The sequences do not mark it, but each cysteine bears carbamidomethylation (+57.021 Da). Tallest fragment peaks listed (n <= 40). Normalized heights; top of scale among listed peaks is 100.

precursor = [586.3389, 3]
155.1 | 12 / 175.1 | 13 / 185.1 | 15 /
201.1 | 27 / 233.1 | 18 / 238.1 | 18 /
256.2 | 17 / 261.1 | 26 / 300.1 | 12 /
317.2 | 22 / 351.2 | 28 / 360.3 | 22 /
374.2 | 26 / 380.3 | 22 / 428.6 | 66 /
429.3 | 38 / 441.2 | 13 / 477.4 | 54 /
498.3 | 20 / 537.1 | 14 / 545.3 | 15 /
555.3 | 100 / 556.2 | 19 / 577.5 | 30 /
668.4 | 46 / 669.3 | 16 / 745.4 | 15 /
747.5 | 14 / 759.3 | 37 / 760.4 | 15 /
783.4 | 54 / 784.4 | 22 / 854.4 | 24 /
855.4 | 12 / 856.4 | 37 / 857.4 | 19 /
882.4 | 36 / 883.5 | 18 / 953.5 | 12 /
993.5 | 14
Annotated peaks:
ion	m/z
y1 +K(+8.01)	155.1
y2 +T	256.2
y4 +GQ	441.2
y5 +G	498.3
y6 +G	555.3
y7 +I	668.4
y8 +D	783.4
y9 +V	882.4
b2 +K(+8.01)T	238.1
b3 +K(+8.01)	374.2
b6 +PYI	747.5
b9^2+ +QVD	545.3
y10-NH3	993.5
y6 iso1	556.2
y7 iso1	669.3
y8 iso1	784.4
y9 iso1	883.5
Likeliest peptide: K(+8.01)TK(+8.01)PYIQVDIGGGQTK(+8.01)
Confidence in the match: 99%
Calculated monoisotopic mass: 1755.9945 Da | Error: +0.2 ppm | Organism: Homo sapiens | Observed mass: 1755.995 Da

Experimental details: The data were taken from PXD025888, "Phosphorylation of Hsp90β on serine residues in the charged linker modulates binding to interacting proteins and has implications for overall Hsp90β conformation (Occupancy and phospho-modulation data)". Derived from Homo sapiens. Instrument of acquisition: Orbitrap Fusion. Fragment m/z values are accurate only to about 0.5.